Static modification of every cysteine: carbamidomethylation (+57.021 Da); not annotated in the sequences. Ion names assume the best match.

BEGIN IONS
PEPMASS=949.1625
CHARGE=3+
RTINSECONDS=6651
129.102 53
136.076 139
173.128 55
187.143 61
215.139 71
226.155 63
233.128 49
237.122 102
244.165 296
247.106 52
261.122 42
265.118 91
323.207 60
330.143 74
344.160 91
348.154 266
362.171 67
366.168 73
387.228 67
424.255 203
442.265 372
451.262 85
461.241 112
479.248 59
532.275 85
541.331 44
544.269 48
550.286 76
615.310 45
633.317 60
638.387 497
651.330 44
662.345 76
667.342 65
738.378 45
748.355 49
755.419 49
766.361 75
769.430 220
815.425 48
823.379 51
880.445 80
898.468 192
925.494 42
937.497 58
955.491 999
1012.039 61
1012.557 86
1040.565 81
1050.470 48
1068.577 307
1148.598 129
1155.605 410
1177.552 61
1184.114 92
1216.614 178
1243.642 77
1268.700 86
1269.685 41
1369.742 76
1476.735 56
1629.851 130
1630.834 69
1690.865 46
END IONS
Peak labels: y2 = 244.17, y4 = 442.27, y5 = 541.33, y6 = 638.39, y7 = 769.43, y8 = 898.47, y9 = 955.49, y10 = 1068.58, y11 = 1155.61, y12 = 1268.70, y13 = 1369.74, y15 = 1629.85, y15++ = 815.43, y19++ = 1012.04, y20++ = 1040.57, y22++ = 1148.60, y23++ = 1184.11, b2 = 265.12, b3 = 366.17, b4 = 479.25, b5 = 550.29, b6 = 651.33, b7 = 766.36, b8 = 823.38, b12 = 1216.61, b14 = 1476.74, b16 = 1690.87, y1-H2O = 129.10, y2-H2O = 226.16, y4-H2O = 424.26, b2-H2O = 247.11, b3-H2O = 348.15, b4-H2O = 461.24, b5-H2O = 532.28, b6-H2O = 633.32, b7-H2O = 748.36, a2 = 237.12, int. TL-CO = 187.14, int. TL = 215.14, int. PY-CO = 233.13, int. PY = 261.12, int. PPK = 323.21, int. PYT-H2O = 344.16, int. PYT = 362.17, Y immonium = 136.08
Proposed sequence: YTTLATDGPPKAPYTLSLGEMPVPTPK
Confidence in the match: 99%
Elemental formula: C130H205N29O40S | Monoisotopic mass: 2844.4619 Da | Explained intensity: 85% | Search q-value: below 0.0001 | Neutral mass: 2844.466 Da | Order not fixed by the main ion series: Y1-T2, P9-A12, P13-Y14, P24-T25, P26-K27

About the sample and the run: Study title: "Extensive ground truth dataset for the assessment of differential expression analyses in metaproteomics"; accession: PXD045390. Digestion was done with trypsin. Setup: Orbitrap Exploris 480, HCD.